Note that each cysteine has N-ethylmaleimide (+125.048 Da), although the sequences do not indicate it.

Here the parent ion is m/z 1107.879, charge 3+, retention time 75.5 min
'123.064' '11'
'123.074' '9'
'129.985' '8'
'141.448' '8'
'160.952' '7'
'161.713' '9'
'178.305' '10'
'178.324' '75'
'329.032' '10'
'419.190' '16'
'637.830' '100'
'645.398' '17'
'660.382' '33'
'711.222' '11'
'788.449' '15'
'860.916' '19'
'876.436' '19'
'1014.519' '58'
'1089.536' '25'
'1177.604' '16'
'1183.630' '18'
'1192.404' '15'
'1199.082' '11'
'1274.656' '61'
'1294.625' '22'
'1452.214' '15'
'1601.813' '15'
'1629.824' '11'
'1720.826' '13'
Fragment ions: 660.382 = y6+; 788.449 = y8+; 1177.604 = y11+; 1274.656 = y12+; 637.830 = y12++; 1720.826 = y16+; 860.916 = y16++; 1014.519 = y19++; 1452.214 = y28++; 419.190 = b4+; 1294.625 = b13+; 1601.813 = b16+
Sequences that fit:
- SPAYPPPPMTGPTPPLPYDAPPEYGAPPPPPR - about even, 60%

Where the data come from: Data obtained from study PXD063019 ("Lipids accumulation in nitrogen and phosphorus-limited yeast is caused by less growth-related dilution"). Species in the dataset: Yarrowia lipolytica and Rhodotorula toruloides. Digestion: trypsin. Fragmentation by HCD.